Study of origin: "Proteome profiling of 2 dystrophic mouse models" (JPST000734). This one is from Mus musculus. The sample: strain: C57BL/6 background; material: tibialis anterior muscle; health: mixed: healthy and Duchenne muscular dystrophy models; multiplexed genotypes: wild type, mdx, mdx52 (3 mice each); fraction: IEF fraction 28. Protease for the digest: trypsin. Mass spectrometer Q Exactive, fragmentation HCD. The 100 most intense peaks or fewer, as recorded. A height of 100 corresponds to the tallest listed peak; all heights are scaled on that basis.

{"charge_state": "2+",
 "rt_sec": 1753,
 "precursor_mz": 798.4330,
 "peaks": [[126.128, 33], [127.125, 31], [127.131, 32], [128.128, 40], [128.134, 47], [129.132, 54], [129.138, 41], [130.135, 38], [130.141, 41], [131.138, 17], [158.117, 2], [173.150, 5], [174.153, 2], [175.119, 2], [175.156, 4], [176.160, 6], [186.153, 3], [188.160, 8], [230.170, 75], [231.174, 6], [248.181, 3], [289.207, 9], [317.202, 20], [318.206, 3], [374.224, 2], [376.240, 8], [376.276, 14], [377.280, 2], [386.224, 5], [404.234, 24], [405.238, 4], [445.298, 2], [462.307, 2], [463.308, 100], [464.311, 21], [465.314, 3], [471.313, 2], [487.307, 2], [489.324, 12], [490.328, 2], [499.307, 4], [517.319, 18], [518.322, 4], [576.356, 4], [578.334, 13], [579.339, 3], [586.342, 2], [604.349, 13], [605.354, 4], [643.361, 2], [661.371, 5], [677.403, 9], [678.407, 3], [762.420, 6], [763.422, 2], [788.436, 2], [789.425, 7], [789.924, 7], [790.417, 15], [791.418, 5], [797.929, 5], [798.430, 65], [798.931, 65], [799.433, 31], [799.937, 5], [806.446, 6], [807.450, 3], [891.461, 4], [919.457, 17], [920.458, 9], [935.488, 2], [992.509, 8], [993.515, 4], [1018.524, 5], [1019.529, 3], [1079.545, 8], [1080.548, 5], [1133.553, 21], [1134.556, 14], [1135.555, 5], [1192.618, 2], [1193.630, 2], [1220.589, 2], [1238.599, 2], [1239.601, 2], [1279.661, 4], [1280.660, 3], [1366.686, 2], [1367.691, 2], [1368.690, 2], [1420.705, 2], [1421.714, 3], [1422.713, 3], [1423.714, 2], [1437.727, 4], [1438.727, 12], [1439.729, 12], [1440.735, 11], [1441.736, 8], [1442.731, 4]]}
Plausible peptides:
1. [TMT6plex]-SSLSGEEVDSK[TMT6plex]	99%
PTMs: a TMT 6/10/11-plex tag on the N-terminus and a TMT 6/10/11-plex tag on K11; Elemental formula: C61[13C]8H116N14[15N]2O26; Precursor mass error: +3.7 ppm; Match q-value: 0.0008; Precursor neutral mass: 1594.851 Da
Fragment assignments:
m/z 376.28: y_1
m/z 463.31: y_2
m/z 578.33: y_3
m/z 677.40: y_4
m/z 806.45: y_5
m/z 935.49: y_6
m/z 992.51: y_7
m/z 1079.55: y_8
m/z 1192.62: y_9
m/z 1279.66: y_10
m/z 317.20: b_1
m/z 404.23: b_2
m/z 517.32: b_3
m/z 604.35: b_4
m/z 661.37: b_5
m/z 790.42: b_6
m/z 919.46: b_7
m/z 1018.52: b_8
m/z 1133.55: b_9
m/z 1220.59: b_10
m/z 445.30: y_2-H2O
m/z 788.44: y_5-H2O
m/z 386.22: b_2-H2O
m/z 499.31: b_3-H2O
m/z 586.34: b_4-H2O
m/z 643.36: b_5-H2O
m/z 289.21: a_1
m/z 376.24: a_2
m/z 489.32: a_3
m/z 576.36: a_4
m/z 762.42: a_6
m/z 891.46: a_7
m/z 789.43: precursor-H2O 2+
m/z 798.43: precursor 2+
m/z 230.17: whole tag
m/z 126.13: reporter ion
m/z 127.13: reporter ion
m/z 127.13: reporter ion
m/z 128.13: reporter ion
m/z 128.13: reporter ion
m/z 129.13: reporter ion
m/z 129.14: reporter ion
m/z 130.14: reporter ion
m/z 130.14: reporter ion
m/z 131.14: reporter ion
m/z 231.17: whole tag isotope
m/z 318.21: b_1 isotope
m/z 377.28: y_1 isotope
m/z 405.24: b_2 isotope
m/z 464.31: y_2 isotope
m/z 465.31: y_2 2nd isotope
m/z 490.33: a_3 isotope
m/z 518.32: b_3 isotope
m/z 579.34: y_3 isotope
m/z 605.35: b_4 isotope
m/z 678.41: y_4 isotope
m/z 763.42: a_6 isotope
m/z 789.92: precursor-H2O 2+ isotope
m/z 791.42: b_6 isotope
m/z 798.93: precursor 2+ isotope
m/z 799.43: precursor 2+ 2nd isotope
m/z 799.94: precursor 2+ 3rd isotope
m/z 807.45: y_5 isotope
m/z 920.46: b_7 isotope
m/z 993.52: y_7 isotope
m/z 1019.53: b_8 isotope
m/z 1080.55: y_8 isotope
m/z 1134.56: b_9 isotope
m/z 1135.56: b_9 2nd isotope
m/z 1193.63: y_9 isotope
m/z 1280.66: y_10 isotope